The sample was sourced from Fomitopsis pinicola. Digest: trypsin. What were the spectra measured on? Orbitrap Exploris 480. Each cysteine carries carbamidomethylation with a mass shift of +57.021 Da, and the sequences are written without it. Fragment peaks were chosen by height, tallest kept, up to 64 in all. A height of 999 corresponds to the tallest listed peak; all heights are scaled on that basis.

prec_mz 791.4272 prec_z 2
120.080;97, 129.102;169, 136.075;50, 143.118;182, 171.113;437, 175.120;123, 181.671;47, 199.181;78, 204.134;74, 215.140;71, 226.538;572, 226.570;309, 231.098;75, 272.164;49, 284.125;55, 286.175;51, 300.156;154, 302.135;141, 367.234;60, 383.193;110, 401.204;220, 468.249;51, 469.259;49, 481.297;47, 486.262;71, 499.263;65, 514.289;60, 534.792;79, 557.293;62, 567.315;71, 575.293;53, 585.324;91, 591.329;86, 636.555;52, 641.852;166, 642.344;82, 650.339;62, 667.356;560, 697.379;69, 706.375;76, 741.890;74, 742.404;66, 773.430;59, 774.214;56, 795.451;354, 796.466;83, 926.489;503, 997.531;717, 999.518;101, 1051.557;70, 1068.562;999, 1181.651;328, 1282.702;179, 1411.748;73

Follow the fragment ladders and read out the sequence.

The neutral mass is 1580.840 Da for the 2+ precursor at m/z 791.4272.

y series, read from the C-terminus, starting from water plus a proton (19.018):
y1 175.120: +156.102 = R
y3 469.259: +294.139 = a mass that would fit F + F
y5 667.356: +198.097 = possibly P + T (order not shown)
y6 795.451: +128.095 = K
y7 926.489: +131.038 = M
y8 997.531: +71.042 = A
y9 1068.562: +71.031 = A
y10 1181.651: +113.089 = L/I
y11 1282.702: +101.051 = T
y12 1411.748: +129.046 = E
The gap from the last y ion to the whole peptide (MH+) is 170.10, which corresponds to possibly A + V, or G + L/I (order not shown)

b ladder, starting at 1.007 for a proton, read from the N-terminus:
b2 171.113: +170.106 = possibly A + V, or G + L/I (order not shown)
b3 300.156: +129.043 = E
b4 401.204: +101.048 = T
b5 514.289: +113.085 = L/I
b6 585.324: +71.035 = A

The steps fix {170.106}ETLAAMK{198.097}{294.139}R, where a mass stands for residues that they leave open. I and L are not distinguished.

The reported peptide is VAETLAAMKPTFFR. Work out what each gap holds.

170.106 = VA (calculated 170.106)
198.097 = PT (calculated 198.100)
294.139 = FF (calculated 294.137)
Calculated mass 1580.838 Da; observed 1580.840 Da.

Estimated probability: 99%
Explained peaks: 120.080 imm(F) | 143.118 a2 | 171.113 b2 | 175.120 y1 | 215.140 int(TL) | 231.098 int(ET) | 272.164 a3 | 284.125 int(AET-H2O) | 286.175 int(TLA) | 300.156 b3 | 302.135 int(AET) | 383.193 b4-H2O | 401.204 b4 | 469.259 y3 | 499.263 y8++ | 514.289 b5 | 534.792 y9++ | 557.293 b11++ | 567.315 b6-H2O | 585.324 b6 | 591.329 y10++ | 641.852 y11++ | 650.339 y5-NH3 | 667.356 y5 | 697.379 y12-H2O++ | 706.375 y12++ | 741.890 y13++ | 795.451 y6 | 926.489 y7 | 997.531 y8 | 1051.557 y9-NH3 | 1068.562 y9 | 1181.651 y10 | 1282.702 y11 | 1411.748 y12